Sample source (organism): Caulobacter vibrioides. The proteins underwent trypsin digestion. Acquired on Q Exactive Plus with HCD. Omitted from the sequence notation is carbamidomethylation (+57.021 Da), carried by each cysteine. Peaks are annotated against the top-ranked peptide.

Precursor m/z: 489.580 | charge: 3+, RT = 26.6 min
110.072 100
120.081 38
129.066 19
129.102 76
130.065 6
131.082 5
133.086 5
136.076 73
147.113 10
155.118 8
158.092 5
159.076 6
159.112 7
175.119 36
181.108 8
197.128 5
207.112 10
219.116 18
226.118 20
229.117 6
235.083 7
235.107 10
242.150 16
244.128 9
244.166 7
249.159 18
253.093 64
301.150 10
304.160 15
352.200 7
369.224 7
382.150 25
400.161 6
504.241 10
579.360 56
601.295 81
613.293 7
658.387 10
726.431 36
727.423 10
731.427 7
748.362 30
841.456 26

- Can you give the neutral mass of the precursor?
  1465.718 Da = 3 × (m/z − 1.00728).

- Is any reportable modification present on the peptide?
  No.

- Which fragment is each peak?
  y1 175.119; y2 304.160; y4 504.241; y5 601.295; y5²⁺ 301.150; y6 748.362; y10²⁺ 613.293; b2 129.066; b3 242.150; y1-NH3 158.092; immonium F 120.081; immonium Y 136.076

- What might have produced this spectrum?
  GALYADKFPAEER
Confidence in the match: 0.99
Probable co-eluting peptide: HDFPLPPR, 2+, precursor 489.76. Ions: b2 253.093; y3 369.224; b3 400.161; y5 579.360; y6 726.431; y7 841.456